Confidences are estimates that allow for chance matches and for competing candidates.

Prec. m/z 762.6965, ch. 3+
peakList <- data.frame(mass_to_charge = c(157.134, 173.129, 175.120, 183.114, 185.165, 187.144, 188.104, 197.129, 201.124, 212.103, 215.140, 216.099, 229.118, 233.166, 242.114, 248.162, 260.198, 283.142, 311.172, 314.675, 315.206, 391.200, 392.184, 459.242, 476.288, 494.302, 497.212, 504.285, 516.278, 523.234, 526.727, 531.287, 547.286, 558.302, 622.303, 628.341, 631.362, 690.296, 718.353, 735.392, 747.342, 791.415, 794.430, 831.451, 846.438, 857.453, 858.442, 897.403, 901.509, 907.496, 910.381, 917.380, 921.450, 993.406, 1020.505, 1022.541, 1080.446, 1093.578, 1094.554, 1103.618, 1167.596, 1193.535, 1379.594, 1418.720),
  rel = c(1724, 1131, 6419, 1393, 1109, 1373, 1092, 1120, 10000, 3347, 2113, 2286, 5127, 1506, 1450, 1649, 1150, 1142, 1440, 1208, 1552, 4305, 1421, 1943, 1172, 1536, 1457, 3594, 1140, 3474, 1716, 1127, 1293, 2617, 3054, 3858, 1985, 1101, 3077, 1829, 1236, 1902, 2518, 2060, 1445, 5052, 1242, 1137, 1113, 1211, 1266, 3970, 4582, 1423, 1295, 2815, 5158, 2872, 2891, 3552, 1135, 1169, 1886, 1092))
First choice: VEQC[+57.0215]RDEYLADLYHFVTK - very likely
Modifications: carbamidomethylation on C4
Monoisotopic mass: 2285.0787 Da
Share of listed intensity explained: 33%
Bond coverage: 10 of 17
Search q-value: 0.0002
Measured neutral mass: 2285.068 Da
Residues the ladder does not order: V1-E2, Q3-E7, F15-V16, T17-K18
Ion assignments: y2 = 248.162; y4 = 494.302; y5 = 631.362; y6 = 794.430; y7 = 907.496; y8 = 1022.541; y9 = 1093.578; y9 2+ = 547.286; b2 = 229.118; b7 = 917.380; b8 = 1080.446; b9 = 1193.535; b11 = 1379.594; b11 2+ = 690.296; y4-H2O = 476.288; y16-H2O 2+ = 1020.505; a2 = 201.124; int(DLY) = 392.184

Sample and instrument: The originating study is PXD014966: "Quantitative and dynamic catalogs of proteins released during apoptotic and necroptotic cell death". The sample derives from Homo sapiens. Experimental condition: time: 1 h; method: label-free. Enzyme used for proteolysis: trypsin. The peptide ions were fragmented by HCD.